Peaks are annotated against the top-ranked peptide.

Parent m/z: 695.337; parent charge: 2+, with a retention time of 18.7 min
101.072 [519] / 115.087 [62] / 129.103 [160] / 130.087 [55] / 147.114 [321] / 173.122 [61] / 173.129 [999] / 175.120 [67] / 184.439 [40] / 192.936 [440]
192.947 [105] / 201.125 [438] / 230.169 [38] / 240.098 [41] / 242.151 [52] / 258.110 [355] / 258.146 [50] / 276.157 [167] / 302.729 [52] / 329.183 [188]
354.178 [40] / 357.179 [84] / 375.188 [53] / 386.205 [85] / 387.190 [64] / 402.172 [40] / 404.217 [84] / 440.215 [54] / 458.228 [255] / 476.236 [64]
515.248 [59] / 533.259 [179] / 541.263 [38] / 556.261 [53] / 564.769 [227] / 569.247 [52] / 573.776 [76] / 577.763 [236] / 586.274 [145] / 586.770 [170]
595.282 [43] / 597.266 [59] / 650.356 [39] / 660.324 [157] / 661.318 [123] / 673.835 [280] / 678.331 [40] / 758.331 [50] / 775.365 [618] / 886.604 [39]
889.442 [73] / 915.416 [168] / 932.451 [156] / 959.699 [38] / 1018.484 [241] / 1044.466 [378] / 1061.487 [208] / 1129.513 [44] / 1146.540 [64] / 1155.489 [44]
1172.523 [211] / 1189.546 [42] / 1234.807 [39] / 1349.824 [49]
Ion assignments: {"y1": 147.114, "y2": 276.157, "y3": 404.217, "y4": 533.259, "y5": 661.318, "y6": 775.365, "y7": 932.451, "y8": 1061.487, "y9": 1189.546, "y9++": 595.282, "b2": 201.125, "b3": 329.183, "b4": 458.228, "y1-H2O": 129.103, "y1-NH3": 130.087, "y2-H2O": 258.146, "y3-H2O": 386.205, "y3-NH3": 387.190, "y4-H2O": 515.248, "y6-NH3": 758.331, "y7-NH3": 915.416, "y8-NH3": 1044.466, "y9-NH3": 1172.523, "y9-H2O++": 586.274, "y9-NH3++": 586.770, "b4-H2O": 440.215, "a2": 173.129, "int(QE-H2O)": 240.098, "int(LQ)": 242.151, "int(QE)": 258.110, "Imm-Q": 101.072}
Top hit: SLQER[Deamidated]NQEQEK (very high, 99%)
PTMs: citrullination on R5
Bond coverage: 9 of 10
Neutral mass: 1388.659 Da
Stretches of unproven order: S1-L2

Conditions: The analysed material came from Homo sapiens. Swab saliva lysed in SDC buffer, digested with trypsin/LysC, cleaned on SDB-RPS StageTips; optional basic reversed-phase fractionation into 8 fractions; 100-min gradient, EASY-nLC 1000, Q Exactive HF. The sample: material: saliva; clinical group: healthy. The proteins underwent trypsin digestion. Fragmentation | HCD.